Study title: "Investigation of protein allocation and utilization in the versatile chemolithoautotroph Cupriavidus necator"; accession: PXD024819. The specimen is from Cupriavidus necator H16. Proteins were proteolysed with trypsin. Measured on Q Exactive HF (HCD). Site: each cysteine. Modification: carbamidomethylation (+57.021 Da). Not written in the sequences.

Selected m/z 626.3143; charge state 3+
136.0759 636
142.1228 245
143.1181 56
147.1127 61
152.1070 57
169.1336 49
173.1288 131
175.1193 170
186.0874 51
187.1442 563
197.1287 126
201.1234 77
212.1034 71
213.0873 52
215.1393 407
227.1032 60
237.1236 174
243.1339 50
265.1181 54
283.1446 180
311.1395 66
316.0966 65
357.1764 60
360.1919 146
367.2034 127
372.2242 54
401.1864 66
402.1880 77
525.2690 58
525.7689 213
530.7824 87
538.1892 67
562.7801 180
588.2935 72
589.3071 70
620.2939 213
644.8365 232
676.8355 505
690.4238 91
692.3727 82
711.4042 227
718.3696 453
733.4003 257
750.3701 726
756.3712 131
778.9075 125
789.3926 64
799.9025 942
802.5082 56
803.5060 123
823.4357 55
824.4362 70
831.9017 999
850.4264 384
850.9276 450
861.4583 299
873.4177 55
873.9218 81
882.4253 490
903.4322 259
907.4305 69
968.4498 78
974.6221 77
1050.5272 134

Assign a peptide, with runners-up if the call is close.
  ITYFLDRPDVM(ox)ATYR - high, 99%

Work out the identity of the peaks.
831.9017 = y13++; 799.9025 = y13-CH4SO++; 750.3701 = y12++; 136.0759 = immonium Y; 187.1442 = a2; 676.8355 = y11++; 882.4253 = y14++; 718.3696 = y12-CH4SO++; 850.9276 = y14-CH4SO++ M+1; 215.1393 = b2; 850.4264 = y14-CH4SO++; 644.8365 = y11-CH4SO++; 620.2939 = y10++; 562.7801 = y9++; 283.1446 = int(YF-CO); 237.1236 = int(TY-CO); 175.1193 = y1; 360.1919 = b3-H2O; 756.3712 = y6; 197.1287 = b2-H2O; 530.7824 = y9-CH4SO++; 692.3727 = y6-CH4SO; 873.9218 = y14-H2O++ M+1; 968.4498 = y8; 588.2935 = y10-CH4SO++; 311.1395 = int(YF); 525.2690 = b4; 873.4177 = y14-H2O++; 265.1181 = int(TY); 213.0873 = int(PD)

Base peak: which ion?
The signal at m/z 831.9017 corresponds to y13++, namely the last 13 residues (YFLDRPDVMATYR), charge 2+.

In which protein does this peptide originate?
Aminopeptidase N (pepN, Q0KCX9), residues 131 to 145.